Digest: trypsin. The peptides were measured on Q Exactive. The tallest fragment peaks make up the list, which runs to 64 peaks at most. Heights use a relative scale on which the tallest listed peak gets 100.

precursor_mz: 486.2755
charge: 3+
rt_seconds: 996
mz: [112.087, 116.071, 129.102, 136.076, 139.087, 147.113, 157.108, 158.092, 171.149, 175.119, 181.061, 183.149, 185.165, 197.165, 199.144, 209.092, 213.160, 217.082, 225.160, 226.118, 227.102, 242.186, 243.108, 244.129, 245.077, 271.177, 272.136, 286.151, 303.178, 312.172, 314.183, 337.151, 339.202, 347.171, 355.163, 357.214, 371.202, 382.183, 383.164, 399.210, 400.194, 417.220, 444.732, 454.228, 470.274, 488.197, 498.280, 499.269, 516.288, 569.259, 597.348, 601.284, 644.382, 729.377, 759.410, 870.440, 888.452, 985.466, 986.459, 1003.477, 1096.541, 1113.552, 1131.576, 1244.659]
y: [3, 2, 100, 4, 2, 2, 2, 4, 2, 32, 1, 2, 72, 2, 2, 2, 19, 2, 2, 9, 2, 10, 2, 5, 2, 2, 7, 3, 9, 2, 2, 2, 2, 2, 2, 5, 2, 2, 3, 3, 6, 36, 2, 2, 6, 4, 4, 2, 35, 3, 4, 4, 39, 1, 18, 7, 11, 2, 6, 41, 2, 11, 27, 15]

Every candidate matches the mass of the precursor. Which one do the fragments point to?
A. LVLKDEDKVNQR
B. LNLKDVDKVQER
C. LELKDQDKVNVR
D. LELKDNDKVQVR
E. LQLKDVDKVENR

Pick A, LVLKDEDKVNQR.

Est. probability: 0.99
Annotation: 175.119: y1, 303.178: y2, 417.220: y3, 516.288: y4, 644.382: y5, 759.410: y6, 888.452: y7, 444.732: y7++, 1003.477: y8, 1131.576: y9, 1244.659: y10, 213.160: b2, 157.108: y1-H2O, 158.092: y1-NH3, 286.151: y2-NH3, 399.210: y3-H2O, 400.194: y3-NH3, 498.280: y4-H2O, 314.183: y5-NH3++, 371.202: y6-H2O++, 870.440: y7-H2O, 985.466: y8-H2O, 986.459: y8-NH3, 185.165: a2, 217.082: internal DE-CO, 242.186: internal LK, 243.108: internal NQ, 244.129: internal KD, 245.077: internal DE, 357.214: internal LKD, 470.274: internal KVNQ, 488.197: internal KDED, 112.087: Imm-R-NH3